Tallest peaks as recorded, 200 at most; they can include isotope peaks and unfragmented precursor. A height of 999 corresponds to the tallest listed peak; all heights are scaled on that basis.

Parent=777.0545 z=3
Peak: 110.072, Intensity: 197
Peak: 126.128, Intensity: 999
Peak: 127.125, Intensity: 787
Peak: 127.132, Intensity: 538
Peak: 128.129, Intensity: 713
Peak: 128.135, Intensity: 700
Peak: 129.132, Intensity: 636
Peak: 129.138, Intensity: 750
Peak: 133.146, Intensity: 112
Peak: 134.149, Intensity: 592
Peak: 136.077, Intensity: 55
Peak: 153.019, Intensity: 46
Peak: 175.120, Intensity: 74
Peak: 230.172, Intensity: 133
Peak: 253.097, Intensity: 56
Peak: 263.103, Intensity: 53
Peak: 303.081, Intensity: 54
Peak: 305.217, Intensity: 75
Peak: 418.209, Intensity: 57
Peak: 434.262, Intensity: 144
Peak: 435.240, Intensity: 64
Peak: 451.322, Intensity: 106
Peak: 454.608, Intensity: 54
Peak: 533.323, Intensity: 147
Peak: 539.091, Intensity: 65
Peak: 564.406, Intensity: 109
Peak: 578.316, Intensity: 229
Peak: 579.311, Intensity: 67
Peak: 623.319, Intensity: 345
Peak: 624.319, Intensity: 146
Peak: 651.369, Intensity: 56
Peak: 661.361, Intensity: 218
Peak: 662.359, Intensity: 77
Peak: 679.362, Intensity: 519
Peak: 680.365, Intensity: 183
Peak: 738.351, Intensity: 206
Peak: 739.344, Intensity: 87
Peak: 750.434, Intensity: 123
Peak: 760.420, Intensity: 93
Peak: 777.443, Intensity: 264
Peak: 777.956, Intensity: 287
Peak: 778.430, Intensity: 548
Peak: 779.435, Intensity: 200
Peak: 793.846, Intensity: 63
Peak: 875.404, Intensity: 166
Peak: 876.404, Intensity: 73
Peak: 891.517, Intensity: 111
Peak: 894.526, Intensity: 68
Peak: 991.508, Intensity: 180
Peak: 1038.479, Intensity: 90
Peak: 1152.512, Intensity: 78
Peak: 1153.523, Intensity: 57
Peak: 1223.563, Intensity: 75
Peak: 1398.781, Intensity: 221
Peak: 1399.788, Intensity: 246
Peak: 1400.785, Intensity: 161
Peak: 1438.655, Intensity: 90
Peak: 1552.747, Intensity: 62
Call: [TMTpro]-SGETVINTANYHDTSPYR
Certainty: high, 99%
Formula: C94[13C]7H154N26[15N]2O35 | Theoretical neutral mass: 2328.1307 Da | Mass error: +4.7 ppm | Explained intensity: 73% | Bonds covered: 11 of 17 | Protein's organism: Mus musculus | Precursor neutral mass: 2328.142 Da | Residues the ladder does not order: S1-E3, V5-I6, N7-T8, T14-S15, P16-Y17
Fragment matches: 110.072 (immonium H); 126.128 (reporter); 127.125 (reporter); 127.132 (reporter); 128.129 (reporter); 128.135 (reporter); 129.132 (reporter); 129.138 (reporter); 133.146 (reporter); 134.149 (reporter); 136.077 (immonium Y); 175.120 (y1); 253.097 (int(HD)); 305.217 (cleaved tag); 418.209 (y3-NH3); 435.240 (y3); 578.316 (b3); 623.319 (y5); 624.319 (y5 13C); 651.369 (a4); 661.361 (b4-H2O); 662.359 (b4-H2O 13C); 679.362 (b4); 680.365 (b4 13C); 738.351 (y6); 760.420 (b5-H2O); 875.404 (y7); 876.404 (y7 13C); 891.517 (b6); 1038.479 (y8); 1152.512 (y9); 1153.523 (y9 13C); 1223.563 (y10); 1438.655 (y12)

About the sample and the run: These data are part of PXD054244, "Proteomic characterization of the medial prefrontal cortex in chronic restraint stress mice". The sample originates from Mus musculus. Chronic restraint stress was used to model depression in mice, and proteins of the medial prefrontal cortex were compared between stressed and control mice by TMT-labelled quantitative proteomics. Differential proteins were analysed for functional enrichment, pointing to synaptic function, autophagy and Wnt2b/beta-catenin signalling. Sample conditions: material: medial prefrontal cortex. The proteins had been digested by trypsin. The instrument was Orbitrap Fusion Lumos.